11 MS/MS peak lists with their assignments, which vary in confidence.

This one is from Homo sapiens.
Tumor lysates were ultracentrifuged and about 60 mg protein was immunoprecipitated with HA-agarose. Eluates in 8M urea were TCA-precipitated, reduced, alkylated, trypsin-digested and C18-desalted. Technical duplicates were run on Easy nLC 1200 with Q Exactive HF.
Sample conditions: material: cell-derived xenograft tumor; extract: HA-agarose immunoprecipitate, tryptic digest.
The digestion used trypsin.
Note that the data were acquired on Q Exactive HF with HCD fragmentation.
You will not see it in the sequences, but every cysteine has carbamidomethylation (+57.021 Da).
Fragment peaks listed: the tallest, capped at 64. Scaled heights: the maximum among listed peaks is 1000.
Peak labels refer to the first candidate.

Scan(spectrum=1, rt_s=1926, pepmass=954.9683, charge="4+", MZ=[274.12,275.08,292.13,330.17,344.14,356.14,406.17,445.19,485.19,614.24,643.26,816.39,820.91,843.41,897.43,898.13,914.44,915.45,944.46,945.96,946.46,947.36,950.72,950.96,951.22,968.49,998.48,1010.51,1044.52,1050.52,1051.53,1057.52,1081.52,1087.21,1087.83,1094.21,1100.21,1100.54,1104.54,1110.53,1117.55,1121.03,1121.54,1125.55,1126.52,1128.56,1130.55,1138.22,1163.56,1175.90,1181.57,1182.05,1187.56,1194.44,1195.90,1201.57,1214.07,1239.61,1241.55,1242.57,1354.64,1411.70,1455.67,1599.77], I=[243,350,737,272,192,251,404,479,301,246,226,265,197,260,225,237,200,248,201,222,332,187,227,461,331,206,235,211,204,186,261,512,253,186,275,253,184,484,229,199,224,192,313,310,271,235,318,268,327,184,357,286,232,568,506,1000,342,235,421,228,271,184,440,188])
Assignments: [(292.13, "y2 +CI"), (406.17, "y3 +N"), (897.43, "y7"), (1126.52, "y9 +QT"), (1241.55, "y10 +D"), (1354.64, "y11 +L"), (1455.67, "y12 +T"), (945.96, "y16^2"), (1181.57, "y20^2"), (1087.21, "y28^3"), (1201.57, "y31^3 +DDL"), (330.17, "b3 +TID"), (445.19, "b4 +D"), (944.46, "b8"), (1057.52, "b9 +L"), (1128.56, "b10 +A"), (914.44, "b16^2"), (1117.55, "b20^2"), (1100.21, "b29^3"), (1175.90, "b31^3 +LN"), (274.12, "y2-H2O"), (1239.61, "b11-NH3"), (950.72, "precursor-NH3^4"), (344.14, "internal IDD"), (946.46, "y16^2 iso1"), (950.96, "precursor-NH3^4 iso1"), (951.22, "precursor-NH3^4 iso2"), (1100.54, "b29^3 iso1")]
Ranked matches:
1. TIDDLEEKLAQAKEENVGLHQTLDQTLNELNCI, carrying a sodium ion in place of a proton (+21.982 Da) at an undetermined site [90%]
From protein: Tropomyosin alpha-4 chain (TPM4, P67936)

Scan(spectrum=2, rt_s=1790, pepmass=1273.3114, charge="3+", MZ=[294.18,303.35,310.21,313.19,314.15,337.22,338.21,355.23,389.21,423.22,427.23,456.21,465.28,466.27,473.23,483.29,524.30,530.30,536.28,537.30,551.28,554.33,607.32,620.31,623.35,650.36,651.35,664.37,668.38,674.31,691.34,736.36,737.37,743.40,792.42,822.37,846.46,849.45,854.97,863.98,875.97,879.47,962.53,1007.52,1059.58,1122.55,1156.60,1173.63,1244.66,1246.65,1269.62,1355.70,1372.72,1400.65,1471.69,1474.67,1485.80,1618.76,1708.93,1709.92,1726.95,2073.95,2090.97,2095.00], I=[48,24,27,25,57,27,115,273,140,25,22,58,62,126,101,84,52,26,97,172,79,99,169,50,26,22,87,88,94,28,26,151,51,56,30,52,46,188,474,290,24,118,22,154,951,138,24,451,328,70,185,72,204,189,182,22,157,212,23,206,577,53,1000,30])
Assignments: [(389.21, "y4"), (536.28, "y5 +F"), (607.32, "y6 +A"), (736.36, "y7 +E"), (849.45, "y8 +L"), (962.53, "y9 +L"), (1059.58, "y10 +P"), (530.30, "y10^2"), (1173.63, "y11 +N"), (1244.66, "y12 +A"), (1156.60, "y11-NH3"), (1355.70, "y13-H2O"), (524.30, "internal PLLEA")]
Ranked matches:
1. FVLRYLTESYGTGQDIDDRIVEANPLLEAFGNAK picked at isotope +3 [50%]
2. FVLRYLTESYGTGQ[Deamidated]DIDDRIVEANPLLEAFGNAK picked at isotope +2 [40%]
Either deamidation, or the instrument picked a heavier isotope.
From protein: Unconventional myosin-VI (MYO6, Q9UM54)

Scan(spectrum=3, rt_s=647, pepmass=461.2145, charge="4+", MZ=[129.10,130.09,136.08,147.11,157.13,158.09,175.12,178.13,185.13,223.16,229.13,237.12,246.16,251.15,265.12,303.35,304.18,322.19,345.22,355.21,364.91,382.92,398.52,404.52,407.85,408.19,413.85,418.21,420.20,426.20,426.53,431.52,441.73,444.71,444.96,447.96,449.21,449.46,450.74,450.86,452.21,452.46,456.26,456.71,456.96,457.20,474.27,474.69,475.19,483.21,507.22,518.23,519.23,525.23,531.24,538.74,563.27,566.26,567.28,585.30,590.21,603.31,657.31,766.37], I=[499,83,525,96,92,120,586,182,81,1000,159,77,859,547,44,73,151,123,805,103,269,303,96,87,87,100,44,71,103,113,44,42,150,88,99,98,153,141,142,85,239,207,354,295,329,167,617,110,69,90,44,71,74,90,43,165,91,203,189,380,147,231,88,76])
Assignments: [(175.12, "y1 +R"), (246.16, "y2 +A"), (345.22, "y3 +V"), (474.27, "y4 +E"), (603.31, "y5 +E"), (766.37, "y6 +Y"), (418.21, "y10^3"), (531.24, "y13^3 +AE[Cation:Al]D"), (251.15, "b2 +HI"), (322.19, "b3 +A"), (475.19, "b4 +E[Cation:Al]"), (590.21, "b5 +D"), (474.69, "b8^2 +SDR"), (538.74, "b9^2 +K"), (413.85, "b10^3 +Y"), (158.09, "y1-NH3"), (229.13, "y2-NH3"), (456.26, "y4-H2O"), (585.30, "y5-H2O"), (304.18, "b3-H2O"), (223.16, "a2"), (456.71, "precursor-H2O^4"), (456.96, "precursor-NH3^4"), (157.13, "internal IA-CO"), (185.13, "internal IA"), (136.08, "imm(Y)")]
Ranked matches:
1. HIAEDSDRKYEEVAR with an aluminium ion in place of three protons (+23.958 Da) (unlocalised) [90%]
From protein: Tropomyosin beta chain (TPM2, P07951)

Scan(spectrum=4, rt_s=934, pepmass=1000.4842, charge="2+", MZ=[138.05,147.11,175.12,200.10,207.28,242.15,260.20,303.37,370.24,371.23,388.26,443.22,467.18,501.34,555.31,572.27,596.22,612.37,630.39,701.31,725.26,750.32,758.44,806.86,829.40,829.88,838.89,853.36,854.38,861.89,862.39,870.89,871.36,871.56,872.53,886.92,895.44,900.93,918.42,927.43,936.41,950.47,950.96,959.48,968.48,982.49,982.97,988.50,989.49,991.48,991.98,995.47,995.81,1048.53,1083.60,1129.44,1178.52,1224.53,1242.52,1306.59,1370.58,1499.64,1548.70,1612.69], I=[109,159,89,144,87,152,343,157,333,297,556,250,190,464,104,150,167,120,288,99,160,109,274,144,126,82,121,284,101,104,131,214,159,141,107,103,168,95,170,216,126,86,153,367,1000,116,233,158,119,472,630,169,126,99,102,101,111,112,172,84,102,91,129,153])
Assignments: [(147.11, "y1 +K"), (260.20, "y2 +L"), (388.26, "y3 +Q"), (501.34, "y4 +I"), (630.39, "y5 +E"), (758.44, "y6 +Q"), (900.93, "y14^2"), (200.10, "b2 +AQ"), (443.22, "b4 +KD"), (596.22, "b5 +E[Cation:Al]"), (725.26, "b6 +E"), (853.36, "b7 +K"), (1129.44, "b9 +M[Oxidation]E"), (1242.52, "b10 +I"), (1370.58, "b11 +Q"), (1499.64, "b12 +E"), (750.32, "b12^2"), (1612.69, "b13 +I"), (806.86, "b13^2"), (870.89, "b14^2 +Q"), (927.43, "b15^2 +L"), (370.24, "y3-H2O"), (371.23, "y3-NH3"), (612.37, "y5-H2O"), (1083.60, "y9-CH4SO"), (1178.52, "b10-CH4SO"), (1224.53, "b10-H2O"), (1306.59, "b11-CH4SO"), (861.89, "b14-H2O^2"), (862.39, "b14-NH3^2"), (918.42, "b15-H2O^2"), (968.48, "precursor-CH4SO^2"), (991.48, "precursor-H2O^2"), (991.98, "precursor-NH3^2"), (242.15, "internal IQ")]
Ranked matches:
1. AQKDEEKM[Oxidation]EIQEIQLK with an aluminium ion in place of three protons (+23.958 Da); the site is not settled [90%]
From protein: Tropomyosin alpha-1 chain (TPM1, P09493)

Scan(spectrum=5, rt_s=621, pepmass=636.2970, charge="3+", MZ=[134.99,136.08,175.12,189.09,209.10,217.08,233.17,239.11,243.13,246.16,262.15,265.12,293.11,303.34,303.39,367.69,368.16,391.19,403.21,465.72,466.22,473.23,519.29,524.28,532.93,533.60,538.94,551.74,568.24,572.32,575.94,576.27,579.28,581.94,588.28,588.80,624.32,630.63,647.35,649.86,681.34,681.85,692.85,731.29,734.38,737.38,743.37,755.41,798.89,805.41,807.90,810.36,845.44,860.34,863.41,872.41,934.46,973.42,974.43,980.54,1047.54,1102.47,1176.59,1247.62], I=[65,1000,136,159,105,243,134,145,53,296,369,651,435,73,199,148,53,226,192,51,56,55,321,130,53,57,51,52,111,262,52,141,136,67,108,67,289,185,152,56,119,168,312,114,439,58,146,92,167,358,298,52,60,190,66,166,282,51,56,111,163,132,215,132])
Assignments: [(175.12, "y1 +R"), (262.15, "y2 +S"), (391.19, "y3 +E"), (519.29, "y4 +K"), (647.35, "y5 +Q"), (734.38, "y6 +S"), (367.69, "y6^2"), (805.41, "y7 +A"), (403.21, "y7^2"), (934.46, "y8 +E"), (1047.54, "y9 +L"), (524.28, "y9^2"), (1176.59, "y10 +E"), (588.80, "y10^2"), (1247.62, "y11 +A"), (624.32, "y11^2"), (692.85, "y12^2 +H"), (743.37, "y13^2 +T"), (807.90, "y14^2 +E"), (872.41, "y15^2 +E"), (581.94, "y15^3"), (798.89, "y14-H2O^2"), (863.41, "y15-H2O^2"), (189.09, "internal ES-CO"), (209.10, "internal HA"), (217.08, "internal ES"), (239.11, "internal TH"), (243.13, "internal EL"), (368.16, "internal ETH")]
Ranked matches:
1. CEETHAELEASQKESR picked at isotope +3 [90%]
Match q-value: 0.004 | From protein: Myosin-1 (MYH1, P12882)

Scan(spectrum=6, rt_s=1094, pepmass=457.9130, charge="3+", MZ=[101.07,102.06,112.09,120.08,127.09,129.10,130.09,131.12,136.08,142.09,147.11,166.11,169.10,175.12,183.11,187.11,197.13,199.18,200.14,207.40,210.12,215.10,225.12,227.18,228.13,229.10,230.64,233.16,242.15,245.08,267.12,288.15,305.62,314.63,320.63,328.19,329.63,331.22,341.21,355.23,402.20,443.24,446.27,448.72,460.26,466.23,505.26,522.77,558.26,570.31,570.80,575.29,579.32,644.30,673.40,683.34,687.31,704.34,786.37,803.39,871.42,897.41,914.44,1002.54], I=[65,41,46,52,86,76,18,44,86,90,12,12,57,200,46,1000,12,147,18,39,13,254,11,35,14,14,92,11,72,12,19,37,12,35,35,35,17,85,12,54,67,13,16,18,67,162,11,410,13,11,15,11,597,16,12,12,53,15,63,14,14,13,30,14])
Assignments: nothing assigned
Ranked matches: no confident match

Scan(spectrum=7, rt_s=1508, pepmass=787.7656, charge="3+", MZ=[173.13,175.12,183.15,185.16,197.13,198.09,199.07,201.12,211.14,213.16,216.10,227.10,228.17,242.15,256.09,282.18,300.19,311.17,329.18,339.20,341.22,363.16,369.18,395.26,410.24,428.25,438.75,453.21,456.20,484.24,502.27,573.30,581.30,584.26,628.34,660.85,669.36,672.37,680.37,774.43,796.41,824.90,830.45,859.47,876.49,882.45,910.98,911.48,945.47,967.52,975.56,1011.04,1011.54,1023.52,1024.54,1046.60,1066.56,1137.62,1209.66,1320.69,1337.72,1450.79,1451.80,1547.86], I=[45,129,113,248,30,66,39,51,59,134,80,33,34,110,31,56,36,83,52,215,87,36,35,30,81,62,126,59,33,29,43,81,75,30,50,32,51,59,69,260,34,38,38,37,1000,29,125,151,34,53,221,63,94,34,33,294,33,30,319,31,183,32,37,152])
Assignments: nothing assigned
Ranked matches: no peptide assigned

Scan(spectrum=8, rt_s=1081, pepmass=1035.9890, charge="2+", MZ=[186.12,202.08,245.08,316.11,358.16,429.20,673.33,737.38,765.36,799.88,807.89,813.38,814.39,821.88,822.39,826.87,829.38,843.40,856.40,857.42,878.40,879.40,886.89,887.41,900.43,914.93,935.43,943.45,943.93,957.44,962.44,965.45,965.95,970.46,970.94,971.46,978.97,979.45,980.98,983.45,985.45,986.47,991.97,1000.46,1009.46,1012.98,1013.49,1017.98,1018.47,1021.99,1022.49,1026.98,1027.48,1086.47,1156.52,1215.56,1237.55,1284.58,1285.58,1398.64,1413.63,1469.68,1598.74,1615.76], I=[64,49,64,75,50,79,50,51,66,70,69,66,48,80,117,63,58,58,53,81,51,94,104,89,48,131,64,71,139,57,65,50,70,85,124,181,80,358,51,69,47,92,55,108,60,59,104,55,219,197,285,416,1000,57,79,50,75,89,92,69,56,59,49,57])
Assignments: nothing assigned
Ranked matches: unassigned

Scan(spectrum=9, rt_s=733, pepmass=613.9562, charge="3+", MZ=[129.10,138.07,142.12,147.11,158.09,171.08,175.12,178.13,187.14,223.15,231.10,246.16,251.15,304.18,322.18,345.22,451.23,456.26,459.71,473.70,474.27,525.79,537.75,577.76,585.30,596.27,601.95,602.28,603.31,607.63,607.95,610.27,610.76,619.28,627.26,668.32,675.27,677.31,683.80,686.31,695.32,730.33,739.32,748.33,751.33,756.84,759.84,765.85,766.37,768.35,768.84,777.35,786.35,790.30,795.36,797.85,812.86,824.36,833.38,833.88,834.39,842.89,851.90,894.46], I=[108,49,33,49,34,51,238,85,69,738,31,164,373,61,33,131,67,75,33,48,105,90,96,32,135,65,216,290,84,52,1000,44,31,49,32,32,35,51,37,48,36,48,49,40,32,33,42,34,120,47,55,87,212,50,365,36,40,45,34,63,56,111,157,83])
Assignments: [(175.12, "y1 +R"), (246.16, "y2 +A"), (345.22, "y3 +V"), (474.27, "y4 +E"), (603.31, "y5 +E"), (766.37, "y6 +Y"), (894.46, "y7 +K"), (525.79, "y8^2 +R"), (695.32, "y11^2 +E[Cation:Al]AD"), (759.84, "y12^2 +E"), (795.36, "y13^2 +A"), (851.90, "y14^2 +I"), (251.15, "b2 +HI"), (322.18, "b3 +A"), (451.23, "b4 +E"), (675.27, "b6 +E[Cation:Al]A"), (790.30, "b7 +D"), (473.70, "b8^2 +R"), (537.75, "b9^2 +K"), (619.28, "b10^2 +Y"), (683.80, "b11^2 +E"), (748.33, "b12^2 +E"), (797.85, "b13^2 +V"), (833.38, "b14^2 +A"), (158.09, "y1-NH3"), (456.26, "y4-H2O"), (585.30, "y5-H2O"), (686.31, "y11-H2O^2"), (751.33, "y12-NH3^2"), (786.35, "y13-H2O^2"), (842.89, "y14-H2O^2"), (304.18, "b3-H2O"), (610.27, "b10-H2O^2"), (610.76, "b10-NH3^2"), (739.32, "b12-H2O^2"), (824.36, "b14-H2O^2"), (223.15, "a2"), (607.95, "precursor-H2O^3"), (833.88, "b14^2 iso1")]
Ranked matches:
1. HIAEEADRKYEEVAR with an aluminium ion in place of three protons (+23.958 Da); the site is not settled [90%]

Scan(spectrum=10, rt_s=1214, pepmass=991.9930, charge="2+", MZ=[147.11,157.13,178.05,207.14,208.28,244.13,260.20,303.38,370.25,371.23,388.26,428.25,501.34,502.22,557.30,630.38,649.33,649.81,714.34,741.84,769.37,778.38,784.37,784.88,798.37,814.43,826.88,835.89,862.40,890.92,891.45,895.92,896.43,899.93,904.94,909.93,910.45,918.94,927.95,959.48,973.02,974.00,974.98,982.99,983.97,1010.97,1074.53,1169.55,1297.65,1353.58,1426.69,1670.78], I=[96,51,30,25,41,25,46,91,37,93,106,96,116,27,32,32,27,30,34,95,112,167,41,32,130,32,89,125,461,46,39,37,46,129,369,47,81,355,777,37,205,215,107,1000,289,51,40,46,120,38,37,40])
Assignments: [(147.11, "y1 +K"), (260.20, "y2 +L"), (388.26, "y3 +Q"), (501.34, "y4 +I"), (630.38, "y5 +E"), (1169.55, "y9"), (1297.65, "y10 +K"), (649.33, "y10^2"), (1426.69, "y11 +E"), (778.38, "y12^2 +E"), (1670.78, "y13 +D"), (835.89, "y13^2"), (899.93, "y14^2 +K"), (428.25, "b4"), (557.30, "b5 +E"), (814.43, "b7 +EK"), (1353.58, "b11"), (741.84, "b12^2 +E"), (798.37, "b13^2 +I"), (862.40, "b14^2 +Q"), (918.94, "b15^2 +L"), (370.25, "y3-H2O"), (371.23, "y3-NH3"), (769.37, "y12-H2O^2"), (826.88, "y13-H2O^2"), (890.92, "y14-H2O^2"), (909.93, "b15-H2O^2"), (157.13, "a2"), (982.99, "precursor-H2O^2"), (244.13, "internal KD"), (502.22, "internal KDEE")]
Ranked matches:
1. ALKDEEKMELQEIQLK with a calcium ion in place of two protons (+37.947 Da); the site is not settled [90%]
From protein: Tropomyosin alpha-3 chain (TPM3, P06753)

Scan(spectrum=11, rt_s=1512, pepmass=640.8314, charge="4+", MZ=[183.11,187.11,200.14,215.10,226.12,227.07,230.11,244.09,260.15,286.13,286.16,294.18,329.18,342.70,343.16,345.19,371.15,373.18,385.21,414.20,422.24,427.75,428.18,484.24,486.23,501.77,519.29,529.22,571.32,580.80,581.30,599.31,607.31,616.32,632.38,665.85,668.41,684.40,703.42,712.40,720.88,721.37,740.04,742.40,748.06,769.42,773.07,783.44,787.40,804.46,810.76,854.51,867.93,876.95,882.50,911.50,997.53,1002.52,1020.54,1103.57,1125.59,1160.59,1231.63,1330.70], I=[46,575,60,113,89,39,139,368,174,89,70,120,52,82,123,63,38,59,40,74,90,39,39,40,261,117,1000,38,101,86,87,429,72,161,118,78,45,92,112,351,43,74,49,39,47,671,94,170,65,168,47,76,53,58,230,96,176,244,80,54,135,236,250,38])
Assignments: nothing assigned
Ranked matches: unassigned